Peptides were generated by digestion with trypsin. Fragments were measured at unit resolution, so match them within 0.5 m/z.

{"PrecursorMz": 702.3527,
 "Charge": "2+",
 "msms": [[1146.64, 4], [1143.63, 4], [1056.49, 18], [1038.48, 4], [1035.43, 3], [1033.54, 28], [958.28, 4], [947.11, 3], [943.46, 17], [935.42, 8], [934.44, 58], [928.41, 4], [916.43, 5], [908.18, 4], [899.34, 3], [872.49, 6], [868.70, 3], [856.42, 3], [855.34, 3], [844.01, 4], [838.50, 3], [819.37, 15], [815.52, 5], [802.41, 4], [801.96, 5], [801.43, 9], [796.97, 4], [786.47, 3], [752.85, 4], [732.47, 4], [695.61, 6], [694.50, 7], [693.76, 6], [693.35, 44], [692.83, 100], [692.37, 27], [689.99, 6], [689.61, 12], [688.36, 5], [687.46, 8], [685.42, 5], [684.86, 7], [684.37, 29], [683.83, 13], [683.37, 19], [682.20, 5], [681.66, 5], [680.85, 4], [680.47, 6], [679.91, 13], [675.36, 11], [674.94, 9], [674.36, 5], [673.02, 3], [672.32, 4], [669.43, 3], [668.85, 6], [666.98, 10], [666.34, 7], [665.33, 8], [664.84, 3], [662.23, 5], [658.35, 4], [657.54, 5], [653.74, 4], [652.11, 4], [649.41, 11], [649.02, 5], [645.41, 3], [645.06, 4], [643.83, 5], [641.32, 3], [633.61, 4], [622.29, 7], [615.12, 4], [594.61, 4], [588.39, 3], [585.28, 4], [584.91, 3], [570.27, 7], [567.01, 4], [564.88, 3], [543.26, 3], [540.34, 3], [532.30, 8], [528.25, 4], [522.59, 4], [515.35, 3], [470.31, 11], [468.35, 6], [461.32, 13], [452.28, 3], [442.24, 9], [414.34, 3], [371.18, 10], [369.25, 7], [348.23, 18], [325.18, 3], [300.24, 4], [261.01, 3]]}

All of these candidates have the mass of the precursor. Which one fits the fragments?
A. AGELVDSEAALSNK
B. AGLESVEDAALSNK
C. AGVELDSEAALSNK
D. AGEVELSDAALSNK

AGELVDSEAALSNK, labeled A.

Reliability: almost certain
Peak annotations: 348.23 = y3; 371.18 = b4; 442.24 = a5; 452.28 = b5-H2O; 461.32 = y4; 470.31 = b5; 515.35 = y5-NH3; 532.30 = y5; 585.28 = b6; 666.98 = y13^2; 672.32 = b7; 693.35 = precursor-H2O^2; 732.47 = y7; 801.43 = b8 or y8-H2O; 819.37 = y8; 872.49 = b9; 916.43 = y9-H2O; 934.44 = y9; 935.42 = y9+i; 943.46 = b10; 1033.54 = y10; 1038.48 = b11-H2O; 1056.49 = b11; 1143.63 = b12; 1146.64 = y11